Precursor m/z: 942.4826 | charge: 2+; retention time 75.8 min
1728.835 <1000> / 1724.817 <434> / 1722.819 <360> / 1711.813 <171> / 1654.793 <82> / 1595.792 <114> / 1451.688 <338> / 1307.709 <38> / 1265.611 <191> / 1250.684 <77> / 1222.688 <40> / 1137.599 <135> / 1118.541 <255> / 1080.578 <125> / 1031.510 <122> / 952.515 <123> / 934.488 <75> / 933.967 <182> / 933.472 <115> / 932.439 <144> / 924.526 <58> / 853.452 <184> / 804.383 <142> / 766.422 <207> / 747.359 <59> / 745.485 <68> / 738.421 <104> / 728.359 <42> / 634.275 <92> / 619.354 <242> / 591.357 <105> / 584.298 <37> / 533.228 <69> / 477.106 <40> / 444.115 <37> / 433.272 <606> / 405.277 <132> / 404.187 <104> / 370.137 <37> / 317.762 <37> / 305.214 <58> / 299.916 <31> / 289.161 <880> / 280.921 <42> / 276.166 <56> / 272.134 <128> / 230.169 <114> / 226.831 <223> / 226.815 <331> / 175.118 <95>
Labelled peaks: 175.12 y1 | 272.13 y2-NH3 | 289.16 y2 | 305.21 cleaved tag | 404.19 y3 | 405.28 a1 | 433.27 b1 | 533.23 y4 | 591.36 a2 | 619.35 b2 | 634.28 y5 | 738.42 a3 | 747.36 y6 | 766.42 b3 | 804.38 y7 | 853.45 b4 | 924.53 a5 | 932.44 y8 | 933.47 precursor-H2O(2+) | 933.97 precursor-NH3(2+) | 952.52 b5 | 1031.51 y9 | 1080.58 b6 | 1118.54 y10 | 1137.60 b7 | 1222.69 a8 | 1250.68 b8 | 1265.61 y11 | 1451.69 y12 | 1595.79 b11
Matches:
- [TMTpro]-QWFSVQGITEDNR (99%)
Modified residues: a TMTpro tag on the N-terminus
Calculated monoisotopic mass: 1882.9498 Da
Error: +0.4 ppm
Intensity explained: 62%
Bond coverage: 12 of 12
Precursor neutral mass: 1882.951 Da
Order not fixed by the main ion series: none

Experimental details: The protease here was trypsin. Mass spectrometer used: Orbitrap Fusion Lumos.